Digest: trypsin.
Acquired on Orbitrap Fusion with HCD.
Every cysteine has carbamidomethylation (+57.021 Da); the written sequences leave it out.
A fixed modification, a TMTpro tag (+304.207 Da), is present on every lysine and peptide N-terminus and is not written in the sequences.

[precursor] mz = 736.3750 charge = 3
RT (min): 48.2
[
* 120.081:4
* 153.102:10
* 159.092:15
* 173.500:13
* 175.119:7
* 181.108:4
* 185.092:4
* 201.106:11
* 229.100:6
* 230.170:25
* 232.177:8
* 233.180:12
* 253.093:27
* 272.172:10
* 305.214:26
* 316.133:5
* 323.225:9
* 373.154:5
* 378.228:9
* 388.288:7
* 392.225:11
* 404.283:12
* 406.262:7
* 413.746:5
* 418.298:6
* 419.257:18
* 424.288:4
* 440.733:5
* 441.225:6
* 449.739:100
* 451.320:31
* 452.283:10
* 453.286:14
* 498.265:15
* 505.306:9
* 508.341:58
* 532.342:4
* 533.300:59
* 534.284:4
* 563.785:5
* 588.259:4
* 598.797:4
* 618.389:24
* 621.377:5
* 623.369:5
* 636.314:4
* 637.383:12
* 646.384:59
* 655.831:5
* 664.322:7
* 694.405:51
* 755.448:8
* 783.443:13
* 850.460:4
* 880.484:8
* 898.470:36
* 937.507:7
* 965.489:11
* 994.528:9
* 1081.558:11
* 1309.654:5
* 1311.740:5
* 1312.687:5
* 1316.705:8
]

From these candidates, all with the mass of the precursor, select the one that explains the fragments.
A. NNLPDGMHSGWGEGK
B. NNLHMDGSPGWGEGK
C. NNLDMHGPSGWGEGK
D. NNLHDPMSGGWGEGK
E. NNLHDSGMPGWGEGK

Option D, NNLHDPMSGGWGEGK. The b and y ions that match come to 10 for A, 12 for B, 10 for C, 19 for D and 15 for E.

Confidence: 99%
Fragment annotation:
449.739 b5^2
533.300 b2
646.384 b3
508.341 y2
694.405 y4
898.470 b5
451.320 y1
253.093 HD internal
305.214 intact tag
618.389 a3
419.257 b1
498.265 b6^2
159.092 imm W
783.443 b4
637.383 y3
392.225 b4^2
1081.558 y8
201.106 PM-CO internal
505.306 a2
994.528 y7
755.448 a4
880.484 y5
664.322 b10^2
937.507 y6
229.100 PM internal
441.225 b5-NH3^2
1309.654 y10
563.785 b7^2
373.154 PMSG internal
316.133 PMS internal
440.733 b5-H2O^2